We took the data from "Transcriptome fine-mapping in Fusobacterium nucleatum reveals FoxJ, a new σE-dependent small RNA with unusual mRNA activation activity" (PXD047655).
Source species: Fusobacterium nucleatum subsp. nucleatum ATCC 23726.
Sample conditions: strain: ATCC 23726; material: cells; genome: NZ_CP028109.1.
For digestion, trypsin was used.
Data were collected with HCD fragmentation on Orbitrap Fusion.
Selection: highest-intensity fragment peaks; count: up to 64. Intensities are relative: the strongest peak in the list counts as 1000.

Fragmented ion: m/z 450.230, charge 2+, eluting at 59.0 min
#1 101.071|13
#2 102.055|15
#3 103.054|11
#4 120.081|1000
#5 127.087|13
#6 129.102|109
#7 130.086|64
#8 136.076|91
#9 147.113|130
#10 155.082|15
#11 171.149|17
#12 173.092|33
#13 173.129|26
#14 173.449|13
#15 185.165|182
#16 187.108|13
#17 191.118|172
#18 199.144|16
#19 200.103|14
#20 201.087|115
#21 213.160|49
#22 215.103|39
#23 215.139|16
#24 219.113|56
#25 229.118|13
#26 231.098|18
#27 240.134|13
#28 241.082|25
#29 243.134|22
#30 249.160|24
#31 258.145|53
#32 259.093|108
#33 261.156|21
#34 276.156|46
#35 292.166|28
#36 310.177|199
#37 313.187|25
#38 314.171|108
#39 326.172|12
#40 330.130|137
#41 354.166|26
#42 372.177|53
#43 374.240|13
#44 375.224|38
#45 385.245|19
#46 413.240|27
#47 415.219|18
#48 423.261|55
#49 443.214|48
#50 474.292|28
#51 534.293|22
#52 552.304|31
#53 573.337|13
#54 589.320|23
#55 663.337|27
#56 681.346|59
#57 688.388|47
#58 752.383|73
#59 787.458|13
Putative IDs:
1) FAEELYK, very high
Theoretical neutral mass: 898.4436 Da
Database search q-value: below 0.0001
Order not fixed by the main ion series: none
Peak annotations:
E immonium: 102.06
F immonium: 120.08
y1-H2O: 129.10
y1-NH3: 130.09
Y immonium: 136.08
y1: 147.11
internal-AE-CO: 173.09
a2: 191.12
internal-AE: 201.09
internal-EL-CO: 215.14
b2: 219.11
internal-EE-CO: 231.10
internal-EE-H2O: 241.08
internal-EL: 243.13
internal-EE: 259.09
y2-H2O: 292.17
y2: 310.18
internal-AEE: 330.13
internal-EEL-H2O: 354.17
internal-EEL: 372.18
y3: 423.26
internal-AEEL: 443.21
y4-H2O: 534.29
y4: 552.30
y5-H2O: 663.34
y5: 681.35
y6: 752.38
Likely also present: IVVDVVEK, 2+, precursor 450.77. Ions: b2 213.16, y2 276.16, y3 375.22, y4 474.29, y5 589.32, y6 688.39, y7 787.46